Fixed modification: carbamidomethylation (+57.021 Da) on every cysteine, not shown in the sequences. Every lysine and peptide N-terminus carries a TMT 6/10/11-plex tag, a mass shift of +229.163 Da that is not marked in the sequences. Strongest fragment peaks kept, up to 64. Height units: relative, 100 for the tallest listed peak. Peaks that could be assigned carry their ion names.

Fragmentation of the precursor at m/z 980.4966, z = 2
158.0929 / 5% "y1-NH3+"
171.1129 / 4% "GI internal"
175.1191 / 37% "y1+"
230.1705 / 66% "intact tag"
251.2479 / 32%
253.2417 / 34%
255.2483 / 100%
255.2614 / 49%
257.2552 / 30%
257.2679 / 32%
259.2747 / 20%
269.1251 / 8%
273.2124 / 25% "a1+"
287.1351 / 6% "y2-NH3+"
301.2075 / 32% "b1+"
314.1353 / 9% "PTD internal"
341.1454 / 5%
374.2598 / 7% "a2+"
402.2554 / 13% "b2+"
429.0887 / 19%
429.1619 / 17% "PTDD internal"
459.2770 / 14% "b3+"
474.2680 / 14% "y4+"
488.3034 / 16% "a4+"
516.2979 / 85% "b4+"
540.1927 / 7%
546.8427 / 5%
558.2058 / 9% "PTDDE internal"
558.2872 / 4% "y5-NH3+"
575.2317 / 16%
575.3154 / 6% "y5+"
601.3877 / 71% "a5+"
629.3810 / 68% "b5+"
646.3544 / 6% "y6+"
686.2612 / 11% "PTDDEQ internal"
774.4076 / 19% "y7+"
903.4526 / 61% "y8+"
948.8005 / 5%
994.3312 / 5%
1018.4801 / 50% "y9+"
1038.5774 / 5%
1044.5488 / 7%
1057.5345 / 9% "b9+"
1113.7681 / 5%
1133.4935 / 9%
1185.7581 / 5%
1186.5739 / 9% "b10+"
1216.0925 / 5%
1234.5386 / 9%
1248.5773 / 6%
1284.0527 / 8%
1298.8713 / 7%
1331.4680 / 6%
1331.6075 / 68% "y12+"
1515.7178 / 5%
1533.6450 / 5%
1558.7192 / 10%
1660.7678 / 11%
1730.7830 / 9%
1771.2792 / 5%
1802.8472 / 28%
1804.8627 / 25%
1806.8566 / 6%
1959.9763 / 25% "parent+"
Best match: ATGGIPTDDEQATGLER
How sure: firm
Elemental formula: C78[13C]4H135N22[15N]O32 | Theoretical neutral mass: 1958.9748 Da | Precursor error: +2.0 ppm | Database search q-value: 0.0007 | Species: Cyprinodon variegatus | Specificity: one end was not made by the enzyme

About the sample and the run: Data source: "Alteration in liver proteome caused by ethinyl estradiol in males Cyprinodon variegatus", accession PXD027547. The analysed material came from Cyprinodon variegatus. Sample conditions: run type: fraction series; material: liver; sex: male; TMT mix: 5 ethinyl estradiol 100 ng/L pools and 5 solvent control (DMSO) pools; time: 7 days exposure. Digestion protease: trypsin. The instrument was LTQ Orbitrap Elite.